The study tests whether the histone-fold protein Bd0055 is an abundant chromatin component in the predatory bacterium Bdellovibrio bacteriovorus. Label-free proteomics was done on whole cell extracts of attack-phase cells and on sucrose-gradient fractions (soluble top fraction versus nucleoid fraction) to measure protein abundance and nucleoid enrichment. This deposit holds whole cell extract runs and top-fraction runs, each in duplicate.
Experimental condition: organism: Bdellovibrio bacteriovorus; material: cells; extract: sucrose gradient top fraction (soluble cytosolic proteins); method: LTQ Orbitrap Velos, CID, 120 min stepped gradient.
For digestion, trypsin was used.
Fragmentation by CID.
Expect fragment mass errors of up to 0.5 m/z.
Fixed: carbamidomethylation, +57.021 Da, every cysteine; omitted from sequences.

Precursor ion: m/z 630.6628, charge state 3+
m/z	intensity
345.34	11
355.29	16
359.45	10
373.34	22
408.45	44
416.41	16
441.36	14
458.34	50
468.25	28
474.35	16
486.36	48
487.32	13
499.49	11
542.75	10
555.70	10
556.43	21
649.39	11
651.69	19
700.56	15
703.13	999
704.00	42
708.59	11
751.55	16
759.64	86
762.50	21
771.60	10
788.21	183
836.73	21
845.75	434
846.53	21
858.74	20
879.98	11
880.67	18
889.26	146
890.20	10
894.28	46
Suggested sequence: LSDGIYLPTDRNEAIGR, probability 99%
Molecular formula: C81H132N24O28; Theoretical neutral mass: 1888.9643 Da; Bonds covered: 7 of 16; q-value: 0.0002; Organism: Bdellovibrio bacteriovorus; Neutral mass: 1888.967 Da; Order not shown by the fragments: Y6-L7, P8-D10, R11-R17
Peaks accounted for: 373.34 = b4, 408.45 = y7++, 458.34 = a5, 468.25 = b5-H2O, 486.36 = b5, 487.32 = b5 13C, 703.13 = y12++, 759.64 = y13++, 762.50 = b7, 788.21 = y14++, 836.73 = y15-H2O++, 845.75 = y15++, 889.26 = y16++